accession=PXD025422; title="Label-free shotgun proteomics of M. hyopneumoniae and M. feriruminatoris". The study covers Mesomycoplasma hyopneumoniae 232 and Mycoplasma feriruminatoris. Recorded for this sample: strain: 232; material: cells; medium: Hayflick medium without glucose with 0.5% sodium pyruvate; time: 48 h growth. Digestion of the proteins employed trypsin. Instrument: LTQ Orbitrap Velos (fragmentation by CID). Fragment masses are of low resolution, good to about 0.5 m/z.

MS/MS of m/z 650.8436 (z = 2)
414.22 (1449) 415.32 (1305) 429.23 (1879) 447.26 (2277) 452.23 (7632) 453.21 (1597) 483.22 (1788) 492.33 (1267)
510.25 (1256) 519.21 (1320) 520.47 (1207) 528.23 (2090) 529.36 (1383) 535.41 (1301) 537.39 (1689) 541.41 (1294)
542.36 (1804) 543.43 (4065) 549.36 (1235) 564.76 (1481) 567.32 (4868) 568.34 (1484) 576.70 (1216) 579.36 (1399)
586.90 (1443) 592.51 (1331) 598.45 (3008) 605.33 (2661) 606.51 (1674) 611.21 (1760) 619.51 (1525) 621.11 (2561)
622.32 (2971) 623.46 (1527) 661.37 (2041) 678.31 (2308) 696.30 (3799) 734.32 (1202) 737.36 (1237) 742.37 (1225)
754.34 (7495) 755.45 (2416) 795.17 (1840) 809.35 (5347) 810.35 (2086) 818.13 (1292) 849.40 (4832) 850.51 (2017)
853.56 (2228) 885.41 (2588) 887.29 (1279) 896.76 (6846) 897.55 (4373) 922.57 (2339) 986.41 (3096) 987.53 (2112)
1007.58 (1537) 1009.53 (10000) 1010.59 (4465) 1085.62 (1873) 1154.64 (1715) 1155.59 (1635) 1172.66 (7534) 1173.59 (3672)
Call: KYSLIEN(+0.98)SAFK (high)
Modifications: deamidation on N7
Formula: C60H93N13O19
Intensity explained: 45%
Bonds covered: 9 of 10
Protein: Protein p97 cilium adhesin (P97, Q601L9)
Organism: Mesomycoplasma hyopneumoniae
Measured neutral mass: 1299.673 Da
Residues whose order the peaks leave open: S8-A9
Peaks accounted for: 452.23 y4, 567.32 y5, 696.30 y6, 809.35 y7, 922.57 y8, 1009.53 y9, 1172.66 y10, 586.90 y10(2+), 492.33 b4, 605.33 b5, 734.32 b6, 849.40 b7, 1007.58 b9, 1154.64 b10, 678.31 y6-H2O, 453.21 y4 13C, 568.34 y5 13C, 810.35 y7 13C, 850.51 b7 13C, 1010.59 y9 13C, 1173.59 y10 13C